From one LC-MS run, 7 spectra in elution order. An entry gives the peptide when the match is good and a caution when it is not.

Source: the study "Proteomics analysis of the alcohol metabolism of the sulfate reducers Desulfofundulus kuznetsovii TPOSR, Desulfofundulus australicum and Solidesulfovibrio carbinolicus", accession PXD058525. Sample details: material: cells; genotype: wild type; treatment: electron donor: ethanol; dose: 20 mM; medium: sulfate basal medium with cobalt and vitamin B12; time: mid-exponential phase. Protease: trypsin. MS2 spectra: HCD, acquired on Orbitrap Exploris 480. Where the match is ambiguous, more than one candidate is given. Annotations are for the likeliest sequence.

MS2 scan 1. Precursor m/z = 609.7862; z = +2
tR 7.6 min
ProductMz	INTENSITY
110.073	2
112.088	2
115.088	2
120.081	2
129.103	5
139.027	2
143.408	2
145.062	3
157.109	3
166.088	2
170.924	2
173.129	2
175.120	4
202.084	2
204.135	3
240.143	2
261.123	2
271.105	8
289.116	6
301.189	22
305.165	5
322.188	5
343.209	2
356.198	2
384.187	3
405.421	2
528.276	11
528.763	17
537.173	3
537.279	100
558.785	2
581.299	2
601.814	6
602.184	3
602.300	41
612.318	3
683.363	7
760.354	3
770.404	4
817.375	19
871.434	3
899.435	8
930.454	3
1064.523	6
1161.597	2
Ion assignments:
204.14,y2
301.19,y3
760.35,y7
817.38,y8
930.45,y9
145.06,b2
202.08,b3
289.12,b4
129.10,y1-H2O
271.11,b4-H2O
384.19,b5-H2O
261.12,a4
Sequence: SGGSIGN[Deamidated]NTEPGK (0.50); SGGSIGNN[Deamidated]TEPGK (0.45)
The site of the modification is ambiguous.
Measured neutral mass: 1217.558 Da

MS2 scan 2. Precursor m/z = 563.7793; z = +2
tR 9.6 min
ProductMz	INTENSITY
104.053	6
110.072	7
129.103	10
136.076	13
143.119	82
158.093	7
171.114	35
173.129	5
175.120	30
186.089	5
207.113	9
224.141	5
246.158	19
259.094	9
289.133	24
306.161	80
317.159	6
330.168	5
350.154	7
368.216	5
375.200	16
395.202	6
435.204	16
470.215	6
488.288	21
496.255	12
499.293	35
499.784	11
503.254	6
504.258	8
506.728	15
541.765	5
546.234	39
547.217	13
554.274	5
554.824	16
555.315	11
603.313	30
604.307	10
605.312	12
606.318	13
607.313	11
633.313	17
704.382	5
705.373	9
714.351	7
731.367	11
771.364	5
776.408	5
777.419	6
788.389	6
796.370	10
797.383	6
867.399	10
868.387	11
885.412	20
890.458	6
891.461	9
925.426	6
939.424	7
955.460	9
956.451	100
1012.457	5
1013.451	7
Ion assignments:
175.12,y1
246.16,y2
375.20,y3
488.29,y4
603.31,y5
731.37,y6
788.39,y7
885.41,y8
956.45,y9
171.11,b2
158.09,y1-NH3
714.35,y6-NH3
771.36,y7-NH3
867.40,y8-H2O
868.39,y8-NH3
939.42,y9-NH3
470.22,y9-NH3++
224.14,b3-H2O
143.12,a2
186.09,int. GQ
Sequence: AVAN[Ammonia-loss]GQDIEAR (0.70); something else (0.30)
Measured neutral mass: 1125.544 Da

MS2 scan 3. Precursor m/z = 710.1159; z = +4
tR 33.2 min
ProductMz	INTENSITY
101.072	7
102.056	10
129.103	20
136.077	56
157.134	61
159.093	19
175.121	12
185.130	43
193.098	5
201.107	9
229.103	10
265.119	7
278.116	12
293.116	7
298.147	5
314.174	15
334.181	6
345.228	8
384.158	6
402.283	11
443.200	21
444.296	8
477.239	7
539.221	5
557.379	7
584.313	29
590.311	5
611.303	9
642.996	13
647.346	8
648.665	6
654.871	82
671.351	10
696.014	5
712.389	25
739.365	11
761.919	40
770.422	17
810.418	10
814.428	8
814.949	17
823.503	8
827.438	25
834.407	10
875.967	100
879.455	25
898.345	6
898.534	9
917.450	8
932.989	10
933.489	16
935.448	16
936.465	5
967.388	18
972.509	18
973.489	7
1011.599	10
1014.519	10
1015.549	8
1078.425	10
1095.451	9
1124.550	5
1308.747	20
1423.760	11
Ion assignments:
175.12,y1
402.28,y3
671.35,y6
770.42,y7
1011.60,y9
1308.75,y12
654.87,y12++
1423.76,y13
712.39,y13++
761.92,y14++
827.44,y15++
875.97,y16++
584.31,y16+++
932.99,y17++
1014.52,y18++
1124.55,y20++
185.13,b2
314.17,b3
477.24,b4
647.35,b6
810.42,b7
973.49,b8
157.13,a2
201.11,int. PM-CO
229.10,int. PM
265.12,int. EY-CO
278.12,int. YN
293.12,int. EY
334.18,int. YLG
384.16,int. GYY
443.20,int. PMVD
102.06,imm E
136.08,imm Y
933.49,y17++ isotope
Sequence: ALEYLGYYNPMVDPAEIKVD[Dehydrated]GDKVR (0.45); ALEYLGYYNPMVDPAEIKVDGD[Dehydrated]KVR (0.45)
The site of the modification is ambiguous.
Measured neutral mass: 2836.434 Da

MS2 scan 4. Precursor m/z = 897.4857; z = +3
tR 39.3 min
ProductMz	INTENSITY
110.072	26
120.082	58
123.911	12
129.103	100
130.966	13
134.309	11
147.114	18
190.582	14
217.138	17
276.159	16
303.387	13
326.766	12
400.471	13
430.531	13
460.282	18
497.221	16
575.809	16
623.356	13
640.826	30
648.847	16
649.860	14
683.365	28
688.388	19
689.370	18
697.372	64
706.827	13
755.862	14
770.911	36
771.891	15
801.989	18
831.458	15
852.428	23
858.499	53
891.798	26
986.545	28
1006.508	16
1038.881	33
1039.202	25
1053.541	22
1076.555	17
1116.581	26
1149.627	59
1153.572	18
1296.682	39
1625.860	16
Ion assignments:
147.11,y1
276.16,y2
460.28,y4
688.39,y6
858.50,y8
986.55,y9
1149.63,y10
1296.68,y11
648.85,y11++
497.22,b4
640.83,b12++
697.37,b13++
770.91,b14++
852.43,b15++
129.10,y1-H2O
217.14,a2
110.07,imm H
120.08,imm F
Sequence: LMHDGKKGVAENLFYQAVEVLAEK picked at isotope +1 (0.90)
Modified residues: none
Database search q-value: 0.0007
Measured neutral mass: 2689.435 Da (M+1 peak)
Order not shown by the fragments: L1-D4, G5-N12, A17-V18, E19-V20, L21-A22

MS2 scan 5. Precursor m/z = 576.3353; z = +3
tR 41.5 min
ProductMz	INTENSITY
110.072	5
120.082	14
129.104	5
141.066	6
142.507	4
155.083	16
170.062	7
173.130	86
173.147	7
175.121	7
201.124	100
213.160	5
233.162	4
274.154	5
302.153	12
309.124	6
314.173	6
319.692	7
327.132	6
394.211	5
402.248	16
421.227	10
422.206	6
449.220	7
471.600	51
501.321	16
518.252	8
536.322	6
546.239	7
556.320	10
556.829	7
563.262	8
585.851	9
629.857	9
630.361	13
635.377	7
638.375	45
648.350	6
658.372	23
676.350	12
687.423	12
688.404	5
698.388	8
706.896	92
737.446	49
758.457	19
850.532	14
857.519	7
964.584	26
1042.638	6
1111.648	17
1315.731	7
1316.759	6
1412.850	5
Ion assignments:
175.12,y1
402.25,y3
501.32,y4
638.38,y5
319.69,y5++
737.45,y6
850.53,y7
964.58,y8
1111.65,y9
556.32,y9++
629.86,y10++
1315.73,y11
658.37,y11++
706.90,y12++
471.60,y12+++
201.12,b2
698.39,y12-NH3++
173.13,a2
155.08,int. PG
213.16,int. VI
302.15,int. PGF
449.22,int. PGFF
563.26,int. PGFFN
676.35,int. PGFFNI
110.07,imm H
120.08,imm F
630.36,y10++ isotope
Sequence: TVIPGFFNIVHVLNR picked at isotope +1 (0.99)
Modified residues: none
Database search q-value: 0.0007
Measured neutral mass: 1725.984 Da (M+1 peak)
Order not shown by the fragments: T1-V2, L13-N14

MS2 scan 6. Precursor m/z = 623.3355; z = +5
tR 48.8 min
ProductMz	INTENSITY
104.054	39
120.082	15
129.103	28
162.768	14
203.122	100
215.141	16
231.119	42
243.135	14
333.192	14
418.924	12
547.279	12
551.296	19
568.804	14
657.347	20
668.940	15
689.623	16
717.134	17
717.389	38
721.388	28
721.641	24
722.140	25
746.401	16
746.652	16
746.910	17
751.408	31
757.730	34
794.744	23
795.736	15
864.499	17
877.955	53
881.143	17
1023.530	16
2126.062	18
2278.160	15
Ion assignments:
333.19,y3
551.30,y5
751.41,y7
864.50,y8
657.35,y12++
877.96,y16++
1023.53,y18++
757.73,y20+++
231.12,b2
203.12,a2
215.14,int. EL-CO
243.14,int. EL
104.05,imm M
120.08,imm F
Sequence: MVELLKQPQYKPMNVAEQVISLFAGTR with a sodium ion in place of a proton (+21.982 Da) (unlocalised) (0.40); something else (0.60)
Measured neutral mass: 3111.641 Da

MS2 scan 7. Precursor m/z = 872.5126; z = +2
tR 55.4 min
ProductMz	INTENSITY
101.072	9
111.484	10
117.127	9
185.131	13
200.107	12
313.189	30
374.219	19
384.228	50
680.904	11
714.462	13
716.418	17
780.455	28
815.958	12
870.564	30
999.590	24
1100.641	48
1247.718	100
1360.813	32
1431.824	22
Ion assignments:
374.22,y4
714.46,y7
870.56,y9
999.59,y10
1100.64,y11
1247.72,y12
1360.81,y13
680.90,y13++
1431.82,y14
716.42,y14++
780.46,y15++
815.96,y16++
185.13,b2
313.19,b3
384.23,b4
101.07,imm Q
Sequence: LAQAIFTEGVKLVAAGR (0.99)
Modified residues: none
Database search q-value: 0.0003
Measured neutral mass: 1743.011 Da
Order not shown by the fragments: G9-V10, K11-V13, A14-R17